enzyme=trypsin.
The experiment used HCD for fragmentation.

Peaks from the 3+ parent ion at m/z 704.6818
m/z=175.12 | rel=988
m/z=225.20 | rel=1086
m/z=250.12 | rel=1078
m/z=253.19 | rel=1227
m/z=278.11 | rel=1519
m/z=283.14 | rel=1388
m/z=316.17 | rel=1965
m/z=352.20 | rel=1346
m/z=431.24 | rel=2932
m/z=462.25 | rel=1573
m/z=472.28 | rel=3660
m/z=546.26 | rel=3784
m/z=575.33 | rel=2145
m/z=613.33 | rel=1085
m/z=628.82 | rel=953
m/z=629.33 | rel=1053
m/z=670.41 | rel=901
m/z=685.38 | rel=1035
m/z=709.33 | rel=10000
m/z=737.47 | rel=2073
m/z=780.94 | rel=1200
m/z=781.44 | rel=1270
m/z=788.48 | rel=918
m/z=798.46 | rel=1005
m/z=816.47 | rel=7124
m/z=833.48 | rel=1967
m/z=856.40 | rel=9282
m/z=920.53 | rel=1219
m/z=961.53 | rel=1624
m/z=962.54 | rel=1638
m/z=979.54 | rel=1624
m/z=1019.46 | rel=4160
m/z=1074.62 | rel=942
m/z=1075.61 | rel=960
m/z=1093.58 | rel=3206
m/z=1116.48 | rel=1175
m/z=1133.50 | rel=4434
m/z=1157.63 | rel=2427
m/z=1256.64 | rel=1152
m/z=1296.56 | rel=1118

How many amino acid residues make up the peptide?
A total of 16 residues.

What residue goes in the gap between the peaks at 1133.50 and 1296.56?
A residue mass of 163.06, that of tyrosine (Y), matches the observed gap of 163.06.

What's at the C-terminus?
R (arginine).

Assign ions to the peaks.
175.12 = y(1) +R, 431.24 = y(3) +QQ, 546.26 = y(4) +D, 709.33 = y(5) +Y, 856.40 = y(6) +F, 1019.46 = y(7) +Y, 1133.50 = y(8) +N, 1296.56 = y(9) +Y, 462.25 = b(4), 575.33 = b(5) +L, 352.20 = b(6)(2+) +Q, 816.47 = b(7) +L, 979.54 = b(8) +Y, 1093.58 = b(9) +N, 1256.64 = b(10) +Y, 628.82 = b(10)(2+), 1116.48 = y(8)-NH3, 685.38 = b(6)-H2O, 798.46 = b(7)-H2O, 961.53 = b(8)-H2O, 788.48 = a(7), 250.12 = int. YN-CO, 278.11 = int. YN, 629.33 = b(10)(2+) isotope, 962.54 = b(8)-H2O isotope

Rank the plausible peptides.
HPNILQLYNYFYDQQR 99%

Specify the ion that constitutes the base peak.
What appears at m/z 709.33 is y(5), namely the last 5 residues (YDQQR), charge 1+.